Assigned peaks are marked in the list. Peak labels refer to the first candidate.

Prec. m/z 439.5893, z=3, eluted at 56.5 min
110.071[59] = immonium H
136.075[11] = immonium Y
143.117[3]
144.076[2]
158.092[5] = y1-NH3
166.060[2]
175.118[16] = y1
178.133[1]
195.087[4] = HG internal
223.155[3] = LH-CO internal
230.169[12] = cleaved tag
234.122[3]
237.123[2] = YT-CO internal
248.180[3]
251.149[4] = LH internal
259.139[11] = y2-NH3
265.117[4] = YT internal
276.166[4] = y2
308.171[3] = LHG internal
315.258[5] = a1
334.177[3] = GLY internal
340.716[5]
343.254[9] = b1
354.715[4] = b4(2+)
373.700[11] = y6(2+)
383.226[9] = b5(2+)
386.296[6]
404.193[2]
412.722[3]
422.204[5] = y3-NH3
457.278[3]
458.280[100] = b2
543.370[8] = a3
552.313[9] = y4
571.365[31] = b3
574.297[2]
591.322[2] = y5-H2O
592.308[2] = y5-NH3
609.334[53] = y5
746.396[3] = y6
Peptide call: [+229.1629]-LDLHGLYTR [confident, 99%]
Mods: a TMT 6/10/11-plex tag on the N-terminus | Chemical formula: C57[13C]4H98N15[15N]O16 | Calculated mass: 1315.7451 Da | Precursor error: +0.7 ppm | Backbone bonds with an ion: 7 of 8 | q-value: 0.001 | Specificity: one end was not made by the enzyme | Order not shown by the fragments: L6-Y7

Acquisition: Species in the dataset: Homo sapiens and Mus musculus. The sample: method: TMT isobaric labelling, high pH reversed-phase fractionation, nanoLC-MS/MS DDA; fraction: fraction 3. The digest was prepared with trypsin. Ions fragmented via HCD.